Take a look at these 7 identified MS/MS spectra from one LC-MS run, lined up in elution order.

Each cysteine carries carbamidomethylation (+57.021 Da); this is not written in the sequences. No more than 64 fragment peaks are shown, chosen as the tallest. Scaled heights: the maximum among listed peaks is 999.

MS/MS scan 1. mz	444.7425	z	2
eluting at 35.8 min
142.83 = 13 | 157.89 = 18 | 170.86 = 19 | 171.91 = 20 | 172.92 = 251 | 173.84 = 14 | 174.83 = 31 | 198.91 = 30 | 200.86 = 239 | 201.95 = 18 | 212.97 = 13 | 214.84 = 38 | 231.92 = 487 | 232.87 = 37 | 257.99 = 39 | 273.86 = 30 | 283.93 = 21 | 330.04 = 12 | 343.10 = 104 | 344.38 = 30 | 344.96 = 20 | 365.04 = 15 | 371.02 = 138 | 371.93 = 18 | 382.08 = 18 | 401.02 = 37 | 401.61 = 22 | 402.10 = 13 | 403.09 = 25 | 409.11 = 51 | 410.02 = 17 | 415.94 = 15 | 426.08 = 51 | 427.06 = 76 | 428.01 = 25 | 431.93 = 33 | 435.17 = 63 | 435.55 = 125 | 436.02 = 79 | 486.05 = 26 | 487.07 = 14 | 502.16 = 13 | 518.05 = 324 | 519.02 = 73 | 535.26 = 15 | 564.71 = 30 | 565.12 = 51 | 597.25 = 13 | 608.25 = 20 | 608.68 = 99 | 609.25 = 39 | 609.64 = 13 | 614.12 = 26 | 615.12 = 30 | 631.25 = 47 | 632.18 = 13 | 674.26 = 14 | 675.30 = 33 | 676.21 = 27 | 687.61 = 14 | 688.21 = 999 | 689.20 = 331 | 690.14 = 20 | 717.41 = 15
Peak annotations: y1 174.83, y3 403.09, y4 518.05, y5 631.25, y6 688.21, b2 200.86, b3 257.99, b4 371.02, b5 486.05, b6 615.12, y5-NH3 614.12, a2 172.92, a4 343.10, precursor-H2O²⁺ 435.55, b4+i 371.93, y4+i 519.02, y5+i 632.18, y6+i 689.20
Match: SLGIDEVR, 0.99
Precursor mass error: -0.9 ppm

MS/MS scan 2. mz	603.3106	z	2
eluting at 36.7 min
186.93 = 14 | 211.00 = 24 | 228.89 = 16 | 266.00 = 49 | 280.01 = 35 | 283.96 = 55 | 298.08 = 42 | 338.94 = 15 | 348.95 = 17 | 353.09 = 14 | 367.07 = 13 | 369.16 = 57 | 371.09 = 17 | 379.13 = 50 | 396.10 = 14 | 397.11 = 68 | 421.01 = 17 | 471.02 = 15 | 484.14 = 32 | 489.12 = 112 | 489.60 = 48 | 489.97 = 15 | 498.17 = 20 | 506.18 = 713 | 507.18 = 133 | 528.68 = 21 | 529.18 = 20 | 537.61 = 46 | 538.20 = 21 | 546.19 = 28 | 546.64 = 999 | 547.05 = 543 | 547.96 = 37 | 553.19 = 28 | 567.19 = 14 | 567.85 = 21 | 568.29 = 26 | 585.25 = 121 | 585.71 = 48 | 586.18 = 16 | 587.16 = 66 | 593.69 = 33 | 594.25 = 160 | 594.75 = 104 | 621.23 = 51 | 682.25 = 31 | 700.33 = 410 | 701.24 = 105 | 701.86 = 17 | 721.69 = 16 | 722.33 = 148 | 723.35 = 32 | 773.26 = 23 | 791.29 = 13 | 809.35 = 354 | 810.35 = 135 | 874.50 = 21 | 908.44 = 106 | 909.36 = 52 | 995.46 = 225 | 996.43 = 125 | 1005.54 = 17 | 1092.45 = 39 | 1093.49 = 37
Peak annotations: y4 506.18, y5 621.23, y6 722.33, y7 809.35, y8 908.44, y9 995.46, y9²⁺ 498.17, y10 1092.45, y10²⁺ 546.64, b2 211.00, b3 298.08, b5 484.14, b6 585.25, b7 700.33, b4-H2O 379.13, b6-NH3 568.29, b7-H2O 682.25, a4 369.16, y4-NH3 or y9-H2O²⁺ 489.12, precursor-H2O²⁺ 594.25, y4+i 507.18, b7+i 701.24, y6+i 723.35, y7+i 810.35, y8+i 909.36, y9+i 996.43
Match: IPSVSTDPAYR, 0.99
Precursor mass error: -1.8 ppm

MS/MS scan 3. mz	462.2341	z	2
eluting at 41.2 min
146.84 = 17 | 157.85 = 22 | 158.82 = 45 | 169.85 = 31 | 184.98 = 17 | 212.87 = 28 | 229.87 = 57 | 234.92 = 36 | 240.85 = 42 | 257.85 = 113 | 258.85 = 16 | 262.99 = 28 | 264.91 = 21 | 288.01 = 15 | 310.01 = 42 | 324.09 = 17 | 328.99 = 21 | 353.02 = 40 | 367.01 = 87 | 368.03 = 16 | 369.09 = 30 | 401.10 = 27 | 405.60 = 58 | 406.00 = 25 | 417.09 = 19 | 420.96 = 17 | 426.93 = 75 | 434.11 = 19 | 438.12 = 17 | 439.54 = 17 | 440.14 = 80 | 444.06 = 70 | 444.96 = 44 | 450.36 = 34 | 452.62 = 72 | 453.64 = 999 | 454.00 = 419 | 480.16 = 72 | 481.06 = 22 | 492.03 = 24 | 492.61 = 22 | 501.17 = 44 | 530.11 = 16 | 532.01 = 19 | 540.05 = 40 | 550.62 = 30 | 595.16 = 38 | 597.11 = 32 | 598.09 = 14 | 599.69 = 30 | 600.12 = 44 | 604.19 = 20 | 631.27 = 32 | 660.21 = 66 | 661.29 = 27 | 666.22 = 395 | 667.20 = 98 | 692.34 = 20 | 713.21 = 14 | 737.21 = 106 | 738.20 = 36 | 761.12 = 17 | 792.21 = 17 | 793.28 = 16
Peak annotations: y2 310.01, y3 367.01, y4 480.16, y5 595.16, y6 666.22, y7 737.21, y7²⁺ 369.09, b2 257.85, b3 328.99, b4 444.06, precursor-H2O²⁺ 453.64, precursor-NH3²⁺ 454.00, y3+i 368.03, y4+i 481.06, y6+i 667.20, y7+i 738.20
Match: WAADIGYK, 0.99
Precursor mass error: -1.3 ppm

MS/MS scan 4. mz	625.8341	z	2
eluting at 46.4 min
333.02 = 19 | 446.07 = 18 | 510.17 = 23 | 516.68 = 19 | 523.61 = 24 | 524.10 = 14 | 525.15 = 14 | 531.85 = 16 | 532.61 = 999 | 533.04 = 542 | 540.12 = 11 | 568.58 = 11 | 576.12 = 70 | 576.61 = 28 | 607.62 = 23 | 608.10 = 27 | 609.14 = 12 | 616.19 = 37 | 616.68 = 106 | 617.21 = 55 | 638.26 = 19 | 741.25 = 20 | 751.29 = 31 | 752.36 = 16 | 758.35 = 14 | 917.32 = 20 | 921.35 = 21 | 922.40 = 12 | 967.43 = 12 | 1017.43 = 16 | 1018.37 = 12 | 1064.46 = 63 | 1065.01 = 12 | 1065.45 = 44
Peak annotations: y4 510.17, y6 751.29, y9 1064.46, y9²⁺ 532.61, y10²⁺ 576.12, b7 741.25, b9 1017.43, precursor-H2O²⁺ 616.68, y6+i 752.36, b9+i 1018.37
Match: VSPSEIQYLSK, 0.99
Precursor mass error: -1.4 ppm

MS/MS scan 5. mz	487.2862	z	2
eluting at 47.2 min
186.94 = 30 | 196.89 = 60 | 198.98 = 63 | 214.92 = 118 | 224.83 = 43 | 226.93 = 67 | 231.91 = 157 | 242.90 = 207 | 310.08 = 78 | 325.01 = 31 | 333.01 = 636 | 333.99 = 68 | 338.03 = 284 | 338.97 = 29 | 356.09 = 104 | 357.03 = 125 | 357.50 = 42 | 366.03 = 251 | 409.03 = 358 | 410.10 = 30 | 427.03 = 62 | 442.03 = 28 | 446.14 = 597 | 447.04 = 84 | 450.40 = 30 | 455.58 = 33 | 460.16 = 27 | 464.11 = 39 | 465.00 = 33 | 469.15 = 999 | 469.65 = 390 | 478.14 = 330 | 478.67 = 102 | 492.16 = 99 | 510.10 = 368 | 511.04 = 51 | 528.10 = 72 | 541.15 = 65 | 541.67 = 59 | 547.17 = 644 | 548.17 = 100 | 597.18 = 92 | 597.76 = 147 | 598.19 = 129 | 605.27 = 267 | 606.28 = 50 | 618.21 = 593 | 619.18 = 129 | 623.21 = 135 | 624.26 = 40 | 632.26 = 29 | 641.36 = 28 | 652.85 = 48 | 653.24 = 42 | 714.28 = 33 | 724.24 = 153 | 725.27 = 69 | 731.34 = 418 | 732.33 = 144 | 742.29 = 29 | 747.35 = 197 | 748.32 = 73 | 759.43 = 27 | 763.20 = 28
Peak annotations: y2 231.91, y3 333.01, y4 446.14, y5 547.17, y6 618.21, y7 731.34, y7²⁺ 366.03, b2 242.90, b3 356.09, b4 427.03, b5 528.10, b6 641.36, b7 742.29, b3-H2O 338.03, b6-H2O 623.21, b7-H2O 724.24, a2 or y2-NH3 214.92, precursor-H2O²⁺ 478.14, y4+i 447.04, y5+i 548.17, y6+i 619.18, b6-H2O+i 624.26, b7-H2O+i 725.27, y7+i 732.33
Match: EIIATITGR, 0.99
Precursor mass error: -2.6 ppm

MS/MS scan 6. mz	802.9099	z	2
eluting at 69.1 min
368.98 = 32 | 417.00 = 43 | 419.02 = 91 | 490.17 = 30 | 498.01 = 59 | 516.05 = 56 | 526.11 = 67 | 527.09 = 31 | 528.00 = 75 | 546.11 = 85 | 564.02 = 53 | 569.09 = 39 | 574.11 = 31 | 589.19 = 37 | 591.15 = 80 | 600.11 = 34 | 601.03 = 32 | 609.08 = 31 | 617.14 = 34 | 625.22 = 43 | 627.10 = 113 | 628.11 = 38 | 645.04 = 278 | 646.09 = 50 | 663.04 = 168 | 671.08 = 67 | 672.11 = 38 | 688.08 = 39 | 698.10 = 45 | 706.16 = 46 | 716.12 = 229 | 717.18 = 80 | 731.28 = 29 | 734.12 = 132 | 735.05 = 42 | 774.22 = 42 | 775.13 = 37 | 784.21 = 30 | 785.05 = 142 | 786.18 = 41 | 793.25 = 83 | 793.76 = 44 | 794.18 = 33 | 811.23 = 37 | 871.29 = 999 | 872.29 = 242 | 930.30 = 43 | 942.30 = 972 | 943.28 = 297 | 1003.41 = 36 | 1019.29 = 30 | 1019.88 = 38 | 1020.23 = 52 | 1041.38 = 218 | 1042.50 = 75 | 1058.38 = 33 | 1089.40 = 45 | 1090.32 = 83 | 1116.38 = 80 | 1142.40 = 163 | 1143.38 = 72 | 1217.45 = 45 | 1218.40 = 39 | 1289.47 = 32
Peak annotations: y5 589.19, y6 717.18, y7 774.22, y8 871.29, y9 942.30, y10 1041.38, y11 1142.40, y12 1289.47, b5 564.02, b6 663.04, b7 734.12, b5-H2O 546.11, b6-H2O 645.04, b7-H2O 716.12, a7 706.16, precursor-H2O²⁺ 793.76, b7+i 735.05, y8+i 872.29, y9+i 943.28, y10+i 1042.50, y11+i 1143.38
Match: EDAFTVAPGQSIELK, 0.99
Precursor mass error: -2.6 ppm

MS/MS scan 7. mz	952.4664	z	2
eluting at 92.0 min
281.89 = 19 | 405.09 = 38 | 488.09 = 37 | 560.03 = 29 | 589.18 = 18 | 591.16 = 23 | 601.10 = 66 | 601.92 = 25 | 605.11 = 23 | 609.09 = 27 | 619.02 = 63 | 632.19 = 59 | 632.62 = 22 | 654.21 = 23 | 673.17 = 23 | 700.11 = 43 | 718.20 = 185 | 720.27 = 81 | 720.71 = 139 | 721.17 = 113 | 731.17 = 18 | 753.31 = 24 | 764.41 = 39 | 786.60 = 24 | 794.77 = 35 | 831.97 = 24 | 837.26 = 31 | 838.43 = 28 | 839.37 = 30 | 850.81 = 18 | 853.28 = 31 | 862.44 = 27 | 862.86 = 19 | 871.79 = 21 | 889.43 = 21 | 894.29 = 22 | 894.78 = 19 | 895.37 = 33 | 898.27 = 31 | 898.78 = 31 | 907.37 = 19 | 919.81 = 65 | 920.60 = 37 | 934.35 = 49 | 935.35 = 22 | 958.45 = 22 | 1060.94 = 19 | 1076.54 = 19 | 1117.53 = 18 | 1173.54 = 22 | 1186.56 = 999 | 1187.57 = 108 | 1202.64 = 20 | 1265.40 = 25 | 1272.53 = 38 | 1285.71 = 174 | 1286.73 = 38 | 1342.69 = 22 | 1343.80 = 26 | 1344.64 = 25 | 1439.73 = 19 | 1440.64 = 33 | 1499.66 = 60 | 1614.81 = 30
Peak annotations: y3 405.09, y6 632.19, y9 958.45, y11 1186.56, y12 1285.71, y15 1614.81, b5 619.02, b6 718.20, b10 1173.54, b11 1272.53, b14 1499.66, b4-H2O 488.09, b5-H2O 601.10, a5 591.16, b5-H2O+i 601.92, y11+i 1187.57, y12+i 1286.73
Match: ECTDIVPMNIVGAVTER, 0.99
Precursor mass error: +0.2 ppm

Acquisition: The specimen is from Rhizobium cf. leguminosarum. Conditions of this sample: material: whole cell lysate; treatment: sulfoquinovose. The peptides come from proteins digested with trypsin. Setup: LTQ Orbitrap Elite, CID. Low-resolution MS/MS; allow 0.5 m/z on fragment masses.